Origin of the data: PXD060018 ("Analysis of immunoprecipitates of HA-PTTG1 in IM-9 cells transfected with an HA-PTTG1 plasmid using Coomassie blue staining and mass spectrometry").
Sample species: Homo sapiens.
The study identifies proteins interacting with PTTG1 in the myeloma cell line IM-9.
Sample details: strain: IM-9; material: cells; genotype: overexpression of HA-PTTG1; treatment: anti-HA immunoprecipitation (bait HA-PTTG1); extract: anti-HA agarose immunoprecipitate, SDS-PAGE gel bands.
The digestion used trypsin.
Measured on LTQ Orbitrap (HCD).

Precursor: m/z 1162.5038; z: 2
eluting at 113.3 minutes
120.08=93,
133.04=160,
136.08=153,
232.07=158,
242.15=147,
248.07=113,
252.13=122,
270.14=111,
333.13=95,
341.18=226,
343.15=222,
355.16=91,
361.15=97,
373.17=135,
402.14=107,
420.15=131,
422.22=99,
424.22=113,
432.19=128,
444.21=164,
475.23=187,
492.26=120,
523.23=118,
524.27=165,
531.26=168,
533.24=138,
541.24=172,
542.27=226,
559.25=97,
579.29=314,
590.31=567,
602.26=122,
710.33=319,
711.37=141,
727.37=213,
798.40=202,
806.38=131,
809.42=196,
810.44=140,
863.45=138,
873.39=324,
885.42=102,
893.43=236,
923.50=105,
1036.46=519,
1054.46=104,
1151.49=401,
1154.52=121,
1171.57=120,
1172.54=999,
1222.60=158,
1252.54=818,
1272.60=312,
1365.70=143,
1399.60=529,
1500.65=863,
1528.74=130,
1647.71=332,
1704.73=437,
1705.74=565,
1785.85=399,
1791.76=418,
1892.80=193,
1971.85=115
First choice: LSC(cam)ATSGFTFTDYYMSW(diox)VR
Certainty: 0.85
Modifications: carbamidomethylation on C3 and dioxidation on W17; Elemental formula: C104H146N24O33S2; Precursor error: +0.2 ppm; Matched intensity: 54%; Backbone bonds with an ion: 14 of 18; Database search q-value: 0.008; Measured neutral mass: 2322.993 Da; Residues whose order the peaks leave open: L1-C3, W17-R19
Labelled peaks: immonium F at 120.08 | immonium C(cam) at 133.04 | immonium Y at 136.08 | int(C(cam)A) at 232.07 | int(SC(cam)) at 248.07 | int(C(cam)AT) at 333.13 | b_3-18 at 343.15 | b_3 at 361.15 | int(SC(cam)AT) at 420.15 | b_4 at 432.19 | y_3-17 at 475.23 | y_3 at 492.26 | b_5 at 533.24 | y_4 at 579.29 | b_6-18 at 602.26 | y_5 at 710.33 | y_6 at 873.39 | y_7 at 1036.46 | b_10-18 at 1054.46 | y_8 at 1151.49 | y_9 at 1252.54 | y_10 at 1399.60 | y_11 at 1500.65 | y_12 at 1647.71 | y_13 at 1704.73 | y_13 13C at 1705.74 | y_14 at 1791.76 | y_15 at 1892.80